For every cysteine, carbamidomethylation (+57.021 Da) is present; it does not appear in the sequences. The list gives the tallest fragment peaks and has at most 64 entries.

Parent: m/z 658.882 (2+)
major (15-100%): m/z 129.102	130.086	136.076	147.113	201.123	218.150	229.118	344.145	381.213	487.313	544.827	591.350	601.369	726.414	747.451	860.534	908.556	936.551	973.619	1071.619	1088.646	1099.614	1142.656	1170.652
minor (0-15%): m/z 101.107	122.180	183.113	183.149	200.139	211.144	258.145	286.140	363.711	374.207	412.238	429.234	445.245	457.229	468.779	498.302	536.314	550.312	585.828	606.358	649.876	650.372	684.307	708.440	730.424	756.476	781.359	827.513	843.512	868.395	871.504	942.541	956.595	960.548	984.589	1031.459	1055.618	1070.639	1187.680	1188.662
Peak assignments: 147.113 y1 +K | 218.150 y2 +A | 381.213 y3 +Y | 591.350 y5 +PI | 747.451 y6 +R | 860.534 y7 +L | 973.619 y8 +L | 487.313 y8^2 | 1088.646 y9 +D | 544.827 y9^2 | 601.369 y10^2 +L | 229.118 b2 +DL | 344.145 b3 +D | 457.229 b4 +L | 726.414 b6 +LR | 363.711 b6^2 | 412.238 b7^2 +P | 936.551 b8 +I | 468.779 b8^2 | 1099.614 b9 +Y | 550.312 b9^2 | 1170.652 b10 +A | 585.828 b10^2 | 129.102 y1-H2O | 130.086 y1-NH3 | 200.139 y2-H2O | 730.424 y6-NH3 | 843.512 y7-NH3 | 956.595 y8-NH3 | 1070.639 y9-H2O | 1071.619 y9-NH3 | 536.314 y9-NH3^2 | 201.123 a2 | 429.234 a4 | 908.556 a8 | 1142.656 a10 | 649.876 prec-H2O^2 | 650.372 prec-NH3^2 | 183.149 int. PI-CO | 211.144 int. PI | 374.207 int. PIY | 445.245 int. PIYA | 498.302 int. DLLR | 101.107 immonium K | 136.076 immonium Y
Call: DLDLLRPIYAK
How sure: 0.99
Lower-ranked matches: none found
Modified residues: none; Elemental formula: C61H101N15O17; Bond coverage: 10 of 10; From protein: S-adenosylmethionine synthase (metK, A0ABY3GWR6); Protein positions: 366-376; Organism: Streptomyces albidoflavus

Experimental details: Digestion: trypsin. Acquisition: HCD on Orbitrap Exploris 480.